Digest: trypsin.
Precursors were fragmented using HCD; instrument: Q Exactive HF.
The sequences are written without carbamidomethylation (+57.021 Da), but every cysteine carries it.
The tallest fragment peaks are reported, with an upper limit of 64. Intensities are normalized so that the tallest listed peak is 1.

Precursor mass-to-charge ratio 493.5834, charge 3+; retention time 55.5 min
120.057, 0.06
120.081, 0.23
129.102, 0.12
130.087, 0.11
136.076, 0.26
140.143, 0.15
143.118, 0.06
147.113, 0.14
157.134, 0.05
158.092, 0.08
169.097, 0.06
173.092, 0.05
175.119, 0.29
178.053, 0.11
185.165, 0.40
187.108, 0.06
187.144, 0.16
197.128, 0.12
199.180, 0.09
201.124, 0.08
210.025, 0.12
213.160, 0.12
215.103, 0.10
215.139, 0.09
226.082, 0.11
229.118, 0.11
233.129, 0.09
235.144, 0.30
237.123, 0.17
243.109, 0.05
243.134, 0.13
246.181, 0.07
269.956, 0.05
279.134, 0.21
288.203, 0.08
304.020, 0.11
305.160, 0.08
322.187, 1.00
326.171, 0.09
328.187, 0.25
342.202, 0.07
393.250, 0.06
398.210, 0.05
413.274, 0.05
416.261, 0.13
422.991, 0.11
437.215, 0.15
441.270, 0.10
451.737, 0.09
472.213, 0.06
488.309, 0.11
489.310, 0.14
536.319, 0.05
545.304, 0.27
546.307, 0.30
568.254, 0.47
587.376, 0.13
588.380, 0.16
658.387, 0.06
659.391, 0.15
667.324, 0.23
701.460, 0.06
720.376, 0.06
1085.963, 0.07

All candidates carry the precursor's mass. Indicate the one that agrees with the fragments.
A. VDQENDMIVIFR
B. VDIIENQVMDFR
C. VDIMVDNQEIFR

B. Counting the matched b and y ions gives 4 for A, 8 for B and 4 for C.

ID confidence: confident
Ions assigned: 175.119 [y(1)] | 322.187 [y(2)] | 437.215 [y(3)] | 568.254 [y(4)] | 667.324 [y(5)] | 215.103 [b(2)] | 328.187 [b(3)] | 441.270 [b(4)] | 158.092 [y(1)-17] | 305.160 [y(2)-17] | 187.108 [a(2)] | 413.274 [a(4)] | 342.202 [int(DII)] | 120.081 [imm. F]